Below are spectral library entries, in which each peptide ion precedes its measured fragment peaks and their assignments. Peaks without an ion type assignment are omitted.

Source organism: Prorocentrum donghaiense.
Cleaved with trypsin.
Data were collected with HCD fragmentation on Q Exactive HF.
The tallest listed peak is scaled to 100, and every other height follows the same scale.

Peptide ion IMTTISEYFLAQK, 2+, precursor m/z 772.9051
104.053  7 "immonium M", 129.102  5 "y1-H2O", 130.086  5 "y1-NH3"
147.112  7 "y1", 175.107  6 "int(TT-CO)", 185.091  10 "int(TT-H2O)"
203.101  5 "int(TT)", 217.136  100 "a2", 233.096  4 "int(MT)"
245.131  43 "b2", 258.143  6 "y2-NH3", 275.169  15 "y2"
311.138  4 "int(YF)", 346.211  28 "y3", 429.213  15 "b4-H2O"
459.290  22 "y4", 527.211  6 "int(SEYF)", 606.362  7 "y5"
769.424  9 "y6", 898.463  6 "y7", 985.492  40 "y8"
1098.586  8 "y9", 1199.616  6 "b10", 1300.678  9 "y11"
Probability: 99%

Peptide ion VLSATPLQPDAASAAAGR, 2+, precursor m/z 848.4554
101.071  11 "immonium Q", 159.076  6 "int(SA)", 173.093  4 "int(AT)"
175.119  14 "y1", 183.149  6 "int(PL-CO)", 185.165  40 "a2"
201.124  5 "int(LS)", 211.143  14 "int(PL)", 213.159  29 "b2"
242.113  12 "int(SAT-H2O)", 260.124  16 "int(SAT)", 282.180  6 "b3-H2O"
300.191  11 "b3", 339.203  33 "int(PLQ)", 353.217  19 "b4-H2O"
371.229  5 "b4", 374.213  5 "y4", 454.266  11 "b5-H2O"
472.274  4 "b5", 674.354  27 "y8", 886.436  100 "y10"
1014.488  15 "y11", 1127.568  4 "y12", 1224.631  90 "y13"
1483.746  5 "y16"
Probability: 99%

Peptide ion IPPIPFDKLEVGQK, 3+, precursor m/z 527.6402
120.081  7 "immonium F", 129.102  38 "y1-H2O", 130.086  12 "y1-NH3"
147.113  11 "y1", 183.149  100 "a2", 211.144  29 "b2"
217.133  15 "int(PF-CO)", 245.128  4 "int(PF)", 308.195  14 "b3"
332.190  7 "y3", 360.156  6 "int(PFD)", 431.259  14 "y4"
560.301  15 "y5", 667.342  5 "int(PPIPFD)", 673.385  15 "y6"
801.471  3 "y7", 916.501  11 "y8", 1160.624  29 "y10"
Probability: 99%

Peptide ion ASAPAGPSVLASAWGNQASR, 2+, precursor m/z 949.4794
141.102  22 "int(AP-CO)", 159.090  11 "immonium W", 169.097  27 "int(AP)"
175.118  30 "y1", 185.091  8 "int(PS)", 212.102  26 "b3-H2O"
226.118  39 "int(PAG)", 240.133  11 "int(APA)", 297.154  10 "int(APAG)"
309.154  8 "b4-H2O", 323.170  10 "int(PAGP)", 327.165  10 "b4"
437.210  8 "b6-H2O", 509.269  9 "int(PAGPSV)", 632.310  40 "y6"
818.382  40 "y7", 834.917  8 "y17^2", 889.421  25 "y8"
976.458  59 "y9", 1047.490  80 "y10", 1160.577  100 "y11"
1259.658  18 "y12", 1443.740  48 "y14", 1500.748  34 "y15"
Probability: 99%

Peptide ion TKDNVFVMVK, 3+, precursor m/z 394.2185
104.053  6 "immonium M", 120.081  100 "immonium F", 129.102  32 "y1-H2O"
130.086  17 "y1-NH3", 147.113  31 "y1", 203.121  15 "int(VM-CO)"
219.149  8 "int(VF-CO)", 230.076  5 "int(DN)", 231.116  13 "int(VM)"
246.180  19 "y2", 247.143  12 "int(VF)", 327.166  2 "b3-H2O"
329.145  2 "int(DNV)", 377.221  13 "y3", 378.181  3 "int(FVM)"
442.193  6 "b4-NH3", 459.216  7 "b4", 476.288  13 "y4"
558.284  5 "b5", 623.351  7 "y5"
Probability: 99%